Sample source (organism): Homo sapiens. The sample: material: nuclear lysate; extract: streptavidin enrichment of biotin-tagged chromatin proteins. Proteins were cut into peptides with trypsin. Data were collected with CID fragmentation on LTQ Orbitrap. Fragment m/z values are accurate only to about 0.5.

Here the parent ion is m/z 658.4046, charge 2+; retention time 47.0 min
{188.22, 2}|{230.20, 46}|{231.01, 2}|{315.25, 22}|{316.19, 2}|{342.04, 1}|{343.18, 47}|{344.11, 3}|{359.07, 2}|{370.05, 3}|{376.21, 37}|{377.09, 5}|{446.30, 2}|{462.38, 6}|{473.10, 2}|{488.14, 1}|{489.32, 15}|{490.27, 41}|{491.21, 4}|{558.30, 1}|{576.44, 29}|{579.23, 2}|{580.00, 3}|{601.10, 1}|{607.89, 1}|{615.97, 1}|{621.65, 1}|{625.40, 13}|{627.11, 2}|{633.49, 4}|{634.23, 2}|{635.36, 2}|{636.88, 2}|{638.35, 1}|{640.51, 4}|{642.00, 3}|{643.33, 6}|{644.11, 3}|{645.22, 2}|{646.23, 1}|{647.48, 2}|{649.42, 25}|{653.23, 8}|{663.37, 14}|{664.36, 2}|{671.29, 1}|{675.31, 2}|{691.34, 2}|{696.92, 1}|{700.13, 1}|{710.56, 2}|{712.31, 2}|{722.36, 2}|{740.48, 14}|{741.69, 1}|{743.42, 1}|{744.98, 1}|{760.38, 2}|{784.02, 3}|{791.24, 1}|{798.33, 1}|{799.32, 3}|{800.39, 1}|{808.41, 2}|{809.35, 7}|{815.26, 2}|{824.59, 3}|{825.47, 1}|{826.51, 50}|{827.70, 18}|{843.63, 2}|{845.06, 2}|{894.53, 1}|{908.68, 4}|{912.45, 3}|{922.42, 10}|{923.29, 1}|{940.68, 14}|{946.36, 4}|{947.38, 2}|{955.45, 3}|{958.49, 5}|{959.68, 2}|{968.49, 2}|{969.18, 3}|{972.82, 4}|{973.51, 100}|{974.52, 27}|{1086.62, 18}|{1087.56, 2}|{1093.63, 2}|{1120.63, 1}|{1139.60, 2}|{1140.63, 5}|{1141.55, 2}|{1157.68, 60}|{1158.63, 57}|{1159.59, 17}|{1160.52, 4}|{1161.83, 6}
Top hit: [+229.1629]-IFYSSIK[+229.1629] [99%]
Mods: a TMT 6/10/11-plex tag on the N-terminus and a TMT 6/10/11-plex tag on K7 | Elemental formula: C58[13C]8H104N10[15N]2O15 | Precursor error: -0.5 ppm | Cleavages seen: 6 of 6 | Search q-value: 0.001 | Organism: Homo sapiens | Order not shown by the fragments: none
Peak annotations: 376.21: y(1) +K[+229.1629], 489.32: y(2) +I, 576.44: y(3) +S, 663.37: y(4) +S, 826.51: y(5) +Y, 973.51: y(6) +F, 343.18: b(1) +[+229.1629]-I, 490.27: b(2) +F, 653.23: b(3) +Y, 740.48: b(4) +S, 940.68: b(6) +SI, 955.45: y(6)-H2O, 922.42: b(6)-H2O, 315.25: a(1), 462.38: a(2), 625.40: a(3), 912.45: a(6), 649.42: parent-H2O++, 377.09: y(1) M+1, 491.21: b(2) M+1, 664.36: y(4) M+1, 827.70: y(5) M+1, 923.29: b(6)-H2O M+1, 974.52: y(6) M+1